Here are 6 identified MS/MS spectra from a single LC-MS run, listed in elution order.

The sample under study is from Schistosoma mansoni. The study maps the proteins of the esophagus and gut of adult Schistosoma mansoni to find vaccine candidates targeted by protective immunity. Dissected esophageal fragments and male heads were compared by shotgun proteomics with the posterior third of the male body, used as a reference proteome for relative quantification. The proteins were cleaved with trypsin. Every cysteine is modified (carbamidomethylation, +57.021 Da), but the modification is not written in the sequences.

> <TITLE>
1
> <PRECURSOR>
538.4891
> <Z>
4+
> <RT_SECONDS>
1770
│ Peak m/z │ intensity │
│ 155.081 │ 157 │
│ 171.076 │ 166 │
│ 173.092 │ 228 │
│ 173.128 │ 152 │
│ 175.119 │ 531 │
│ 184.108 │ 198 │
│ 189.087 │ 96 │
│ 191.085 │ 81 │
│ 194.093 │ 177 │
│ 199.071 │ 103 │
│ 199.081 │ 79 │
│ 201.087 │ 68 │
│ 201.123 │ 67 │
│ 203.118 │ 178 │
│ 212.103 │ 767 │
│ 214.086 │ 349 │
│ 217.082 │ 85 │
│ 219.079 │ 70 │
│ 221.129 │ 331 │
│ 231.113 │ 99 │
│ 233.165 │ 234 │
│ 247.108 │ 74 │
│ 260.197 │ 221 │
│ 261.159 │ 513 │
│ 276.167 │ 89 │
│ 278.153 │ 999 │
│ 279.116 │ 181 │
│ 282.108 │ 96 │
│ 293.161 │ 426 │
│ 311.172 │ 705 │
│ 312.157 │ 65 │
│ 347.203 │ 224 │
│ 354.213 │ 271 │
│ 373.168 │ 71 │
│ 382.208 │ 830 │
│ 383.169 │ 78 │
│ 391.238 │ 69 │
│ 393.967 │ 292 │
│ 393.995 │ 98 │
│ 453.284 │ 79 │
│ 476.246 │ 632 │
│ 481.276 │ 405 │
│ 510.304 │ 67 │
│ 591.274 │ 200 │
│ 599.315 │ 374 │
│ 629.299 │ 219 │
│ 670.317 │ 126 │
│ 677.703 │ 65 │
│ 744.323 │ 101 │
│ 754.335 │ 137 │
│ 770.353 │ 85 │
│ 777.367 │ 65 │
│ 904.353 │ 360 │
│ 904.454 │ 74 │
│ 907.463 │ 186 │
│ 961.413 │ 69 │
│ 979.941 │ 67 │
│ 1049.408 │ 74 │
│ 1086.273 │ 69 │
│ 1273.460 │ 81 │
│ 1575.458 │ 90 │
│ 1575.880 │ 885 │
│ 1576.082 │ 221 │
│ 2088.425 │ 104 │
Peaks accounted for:
y1	175.119
a2	189.087
b2-18	199.071
b2	217.082
y2	276.167
y3	347.203
y4	476.246
y5	591.274
y11^2+	670.317
y6	754.335
y13^2+	770.353
b10-64	1049.408
Suggested sequence: ESTFM[+15.9949]AEDADRKYDEATR
ID confidence: 0.99
Theoretical neutral mass: 2149.9222 Da

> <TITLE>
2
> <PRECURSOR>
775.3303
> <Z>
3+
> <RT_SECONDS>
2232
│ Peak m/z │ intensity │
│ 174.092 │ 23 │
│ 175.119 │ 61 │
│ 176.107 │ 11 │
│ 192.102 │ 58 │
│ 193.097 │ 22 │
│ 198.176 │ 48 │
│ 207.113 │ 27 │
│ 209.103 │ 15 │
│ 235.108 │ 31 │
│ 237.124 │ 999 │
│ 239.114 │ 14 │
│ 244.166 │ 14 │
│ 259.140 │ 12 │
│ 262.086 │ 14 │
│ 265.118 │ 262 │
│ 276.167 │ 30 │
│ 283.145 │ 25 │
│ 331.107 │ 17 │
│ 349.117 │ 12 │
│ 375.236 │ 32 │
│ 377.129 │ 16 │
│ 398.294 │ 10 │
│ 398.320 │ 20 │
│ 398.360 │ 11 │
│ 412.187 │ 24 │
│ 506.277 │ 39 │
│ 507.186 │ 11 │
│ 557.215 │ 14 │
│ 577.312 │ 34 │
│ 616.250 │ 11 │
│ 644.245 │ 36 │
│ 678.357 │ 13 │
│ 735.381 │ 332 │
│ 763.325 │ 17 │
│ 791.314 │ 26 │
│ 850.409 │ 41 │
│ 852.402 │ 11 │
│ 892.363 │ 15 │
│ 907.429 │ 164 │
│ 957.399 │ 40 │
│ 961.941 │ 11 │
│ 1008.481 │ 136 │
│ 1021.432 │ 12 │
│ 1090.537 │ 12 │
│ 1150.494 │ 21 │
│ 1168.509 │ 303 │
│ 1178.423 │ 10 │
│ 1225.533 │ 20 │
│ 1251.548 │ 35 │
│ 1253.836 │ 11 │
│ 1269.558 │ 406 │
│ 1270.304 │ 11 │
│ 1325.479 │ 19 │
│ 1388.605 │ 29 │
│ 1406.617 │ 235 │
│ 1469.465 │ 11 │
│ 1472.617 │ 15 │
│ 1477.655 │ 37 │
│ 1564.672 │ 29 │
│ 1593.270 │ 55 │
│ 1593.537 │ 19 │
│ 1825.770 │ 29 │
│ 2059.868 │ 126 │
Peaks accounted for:
y1	175.119
internal FS-28	207.113
internal AH	209.103
internal FS	235.108
a2	237.124
internal HT	239.114
y2-17	259.140
internal CT	262.086
b2	265.118
y2	276.167
internal SCT-18	331.107
internal SCT	349.117
y3	375.236
b3	412.187
y4	506.277
y5	577.312
y6	678.357
y7	735.381
y8	850.409
y9	907.429
y10	1008.481
y19-18^2+	1021.432
y11-18	1150.494
y11	1168.509
y12-18	1251.548
y12	1269.558
y13-18	1388.605
y13	1406.617
y14	1477.655
y15	1564.672
y17	1825.770
y19	2059.868
Suggested sequence: TYFSCTSAHTCTGDGTAMVTR
ID confidence: 0.99
Theoretical neutral mass: 2322.9668 Da

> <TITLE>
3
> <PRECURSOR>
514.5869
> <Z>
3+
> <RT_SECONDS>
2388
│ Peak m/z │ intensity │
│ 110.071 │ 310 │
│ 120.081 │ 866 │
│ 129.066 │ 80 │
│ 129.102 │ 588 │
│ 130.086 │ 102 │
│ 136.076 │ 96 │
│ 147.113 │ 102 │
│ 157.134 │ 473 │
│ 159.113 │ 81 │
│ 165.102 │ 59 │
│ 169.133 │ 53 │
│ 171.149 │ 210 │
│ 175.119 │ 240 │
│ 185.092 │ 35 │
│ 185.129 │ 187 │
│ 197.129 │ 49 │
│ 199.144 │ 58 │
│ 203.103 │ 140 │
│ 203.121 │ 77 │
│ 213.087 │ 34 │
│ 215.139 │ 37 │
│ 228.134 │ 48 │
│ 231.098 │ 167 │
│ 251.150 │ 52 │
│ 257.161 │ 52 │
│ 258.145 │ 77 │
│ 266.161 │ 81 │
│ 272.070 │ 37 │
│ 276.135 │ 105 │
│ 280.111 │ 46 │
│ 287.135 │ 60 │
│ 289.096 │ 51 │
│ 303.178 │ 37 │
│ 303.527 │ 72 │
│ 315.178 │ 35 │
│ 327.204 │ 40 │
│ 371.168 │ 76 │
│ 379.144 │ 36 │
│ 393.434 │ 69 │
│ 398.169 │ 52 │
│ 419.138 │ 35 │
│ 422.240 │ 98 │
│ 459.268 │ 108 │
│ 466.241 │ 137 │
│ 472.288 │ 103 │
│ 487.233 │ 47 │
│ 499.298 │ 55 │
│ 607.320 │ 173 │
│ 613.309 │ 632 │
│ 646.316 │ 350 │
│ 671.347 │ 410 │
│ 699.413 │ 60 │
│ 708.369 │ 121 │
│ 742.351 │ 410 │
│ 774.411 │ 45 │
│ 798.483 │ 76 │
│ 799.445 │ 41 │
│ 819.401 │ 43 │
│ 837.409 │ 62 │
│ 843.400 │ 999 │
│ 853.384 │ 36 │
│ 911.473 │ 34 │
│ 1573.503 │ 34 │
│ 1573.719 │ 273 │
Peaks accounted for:
imm. F	120.081
y1-18	129.102
y1-17	130.086
y1	147.113
a2	171.149
b2	199.144
y2-18	257.161
y2-17	258.145
internal TGQ	287.135
b3	327.204
internal CFA	379.144
y3	422.240
b4	487.233
y5	607.320
y6	708.369
y7-18	819.401
y7	837.409
Suggested sequence: VVQCFAETGQFQK
ID confidence: 0.99
Theoretical neutral mass: 1540.7344 Da

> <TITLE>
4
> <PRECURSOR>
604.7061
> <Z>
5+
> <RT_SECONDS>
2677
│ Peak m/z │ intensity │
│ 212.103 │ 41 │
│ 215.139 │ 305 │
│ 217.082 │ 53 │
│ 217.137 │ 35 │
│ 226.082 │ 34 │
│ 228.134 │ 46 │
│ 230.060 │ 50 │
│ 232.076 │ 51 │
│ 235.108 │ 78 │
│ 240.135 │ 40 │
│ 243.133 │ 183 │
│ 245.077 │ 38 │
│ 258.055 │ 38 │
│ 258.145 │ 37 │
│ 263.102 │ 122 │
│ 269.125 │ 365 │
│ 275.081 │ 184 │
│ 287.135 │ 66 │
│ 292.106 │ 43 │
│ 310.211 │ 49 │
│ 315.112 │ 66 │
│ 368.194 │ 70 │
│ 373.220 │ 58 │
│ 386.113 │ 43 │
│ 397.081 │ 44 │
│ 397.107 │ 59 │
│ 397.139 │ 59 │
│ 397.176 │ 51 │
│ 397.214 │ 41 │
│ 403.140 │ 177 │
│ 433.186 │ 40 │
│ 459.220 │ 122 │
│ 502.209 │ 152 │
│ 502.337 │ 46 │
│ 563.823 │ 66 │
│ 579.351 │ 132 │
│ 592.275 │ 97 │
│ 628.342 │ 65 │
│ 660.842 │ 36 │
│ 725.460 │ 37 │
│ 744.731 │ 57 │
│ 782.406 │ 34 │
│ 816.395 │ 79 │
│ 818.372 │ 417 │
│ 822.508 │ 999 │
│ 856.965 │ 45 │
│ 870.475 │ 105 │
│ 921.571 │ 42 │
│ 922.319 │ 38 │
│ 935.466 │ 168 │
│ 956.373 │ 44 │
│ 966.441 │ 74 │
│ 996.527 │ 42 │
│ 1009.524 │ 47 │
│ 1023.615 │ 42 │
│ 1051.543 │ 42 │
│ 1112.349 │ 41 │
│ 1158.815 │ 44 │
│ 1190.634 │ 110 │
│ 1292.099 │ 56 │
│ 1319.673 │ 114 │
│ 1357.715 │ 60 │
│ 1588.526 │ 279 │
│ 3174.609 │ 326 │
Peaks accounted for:
b2-17	258.055
b2	275.081
y3	373.220
b3-17	386.113
b3	403.140
b4	502.209
y13^2+	782.406
b9	996.527
y10	1190.634
y11	1319.673
Suggested sequence: CNQVGKPVICATQMLESM[+15.9949]TTKPRPTR
ID confidence: 0.85
Theoretical neutral mass: 3018.4871 Da

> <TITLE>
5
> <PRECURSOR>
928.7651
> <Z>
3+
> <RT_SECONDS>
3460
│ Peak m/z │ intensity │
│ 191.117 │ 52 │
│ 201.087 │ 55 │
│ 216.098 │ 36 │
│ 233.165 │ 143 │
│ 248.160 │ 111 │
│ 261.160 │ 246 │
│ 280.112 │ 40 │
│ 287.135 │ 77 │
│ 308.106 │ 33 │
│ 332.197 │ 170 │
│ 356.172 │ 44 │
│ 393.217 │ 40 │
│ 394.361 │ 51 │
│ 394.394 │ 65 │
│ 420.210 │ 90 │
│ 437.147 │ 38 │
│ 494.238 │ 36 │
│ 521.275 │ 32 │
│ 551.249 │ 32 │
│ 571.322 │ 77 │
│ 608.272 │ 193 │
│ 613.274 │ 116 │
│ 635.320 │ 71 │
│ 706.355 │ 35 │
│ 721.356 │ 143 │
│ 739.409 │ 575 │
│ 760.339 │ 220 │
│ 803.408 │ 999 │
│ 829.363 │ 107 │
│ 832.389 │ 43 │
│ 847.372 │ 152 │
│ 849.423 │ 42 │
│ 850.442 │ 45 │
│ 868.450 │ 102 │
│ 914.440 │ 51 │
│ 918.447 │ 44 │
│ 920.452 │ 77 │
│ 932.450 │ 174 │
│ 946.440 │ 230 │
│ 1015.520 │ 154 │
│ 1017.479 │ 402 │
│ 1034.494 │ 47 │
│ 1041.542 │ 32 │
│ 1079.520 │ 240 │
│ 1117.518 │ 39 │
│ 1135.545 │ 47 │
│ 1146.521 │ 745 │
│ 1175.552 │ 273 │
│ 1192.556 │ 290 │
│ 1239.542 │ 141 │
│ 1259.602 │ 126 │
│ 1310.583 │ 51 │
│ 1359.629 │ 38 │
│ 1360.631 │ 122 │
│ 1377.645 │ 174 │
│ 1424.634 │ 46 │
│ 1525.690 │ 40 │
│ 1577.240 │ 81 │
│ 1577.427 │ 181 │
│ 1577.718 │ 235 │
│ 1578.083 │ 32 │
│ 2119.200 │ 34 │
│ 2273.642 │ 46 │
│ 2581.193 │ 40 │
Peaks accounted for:
a2	191.117
internal AE	201.087
internal TN	216.098
internal CF-28	280.112
internal TNA	287.135
internal CF	308.106
b3	356.172
y3	393.217
internal CFE	437.147
y4	521.275
y5-64	571.322
b5	613.274
y5	635.320
y6	706.355
y7-64	739.409
b6	760.339
y7	803.408
b7-18	829.363
b7	847.372
y8-64	868.450
y8-18	914.440
a8	918.447
y8	932.450
b8	946.440
y9-64	1015.520
b9	1017.479
y9	1079.520
b10	1146.521
y10-64	1175.552
y10	1239.542
b11	1259.602
y11	1310.583
y12-64	1360.631
y12	1424.634
y13	1525.690
Suggested sequence: AFHEQFSVAEITNACFEPANQM[+15.9949]VK
ID confidence: 0.99
Theoretical neutral mass: 2783.2683 Da

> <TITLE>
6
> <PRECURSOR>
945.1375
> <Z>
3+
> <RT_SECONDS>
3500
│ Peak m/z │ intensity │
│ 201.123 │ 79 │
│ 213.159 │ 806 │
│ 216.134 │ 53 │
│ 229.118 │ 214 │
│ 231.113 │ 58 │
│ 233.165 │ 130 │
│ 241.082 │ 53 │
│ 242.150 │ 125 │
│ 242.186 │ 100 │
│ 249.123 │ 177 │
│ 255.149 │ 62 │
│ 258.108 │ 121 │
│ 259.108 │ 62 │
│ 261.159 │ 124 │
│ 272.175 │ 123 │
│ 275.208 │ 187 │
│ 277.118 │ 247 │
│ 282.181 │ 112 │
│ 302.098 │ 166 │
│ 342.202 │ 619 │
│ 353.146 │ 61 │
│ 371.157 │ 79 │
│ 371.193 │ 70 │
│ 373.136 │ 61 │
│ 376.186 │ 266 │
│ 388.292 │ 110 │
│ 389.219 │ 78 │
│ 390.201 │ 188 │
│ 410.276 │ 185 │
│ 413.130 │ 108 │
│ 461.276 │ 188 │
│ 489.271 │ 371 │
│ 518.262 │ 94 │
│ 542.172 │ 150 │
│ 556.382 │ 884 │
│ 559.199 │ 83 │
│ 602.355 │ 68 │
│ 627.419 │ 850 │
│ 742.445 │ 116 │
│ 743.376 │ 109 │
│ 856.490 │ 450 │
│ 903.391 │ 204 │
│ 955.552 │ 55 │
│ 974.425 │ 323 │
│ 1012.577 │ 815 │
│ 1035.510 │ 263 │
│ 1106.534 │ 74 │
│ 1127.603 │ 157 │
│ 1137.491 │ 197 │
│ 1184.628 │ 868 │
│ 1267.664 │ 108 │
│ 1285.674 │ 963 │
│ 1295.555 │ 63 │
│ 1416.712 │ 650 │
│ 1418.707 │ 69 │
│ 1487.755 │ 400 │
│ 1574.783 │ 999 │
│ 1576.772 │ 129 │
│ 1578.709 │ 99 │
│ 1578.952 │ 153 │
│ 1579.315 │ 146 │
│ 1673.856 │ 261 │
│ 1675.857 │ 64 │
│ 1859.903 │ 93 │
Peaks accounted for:
internal VE-28	201.123
b2	213.159
internal VE	229.118
internal FL-28	233.165
internal LQ	242.150
internal LK	242.186
internal EF-28	249.123
internal QE	258.108
internal EF-18	259.108
internal FL	261.159
y2	275.208
internal EF	277.118
internal PAL	282.181
internal EDG	302.098
b3	342.202
internal LQE	371.193
internal QED	373.136
internal VEF	376.186
y3	388.292
internal FLQ	389.219
internal EFL	390.201
internal PALK	410.276
a4	461.276
b4	489.271
internal EFLQ	518.262
y5	556.382
b5	602.355
y6	627.419
y7	742.445
y8	856.490
y9	955.552
y10	1012.577
y11	1127.603
y12	1184.628
y13-18	1267.664
y13	1285.674
y14	1416.712
y15	1487.755
y16	1574.783
y17	1673.856
y19	1859.903
Suggested sequence: IVEFLQEDGEVSAMTGDGVNDAPALKK
ID confidence: 0.99
Theoretical neutral mass: 2832.3851 Da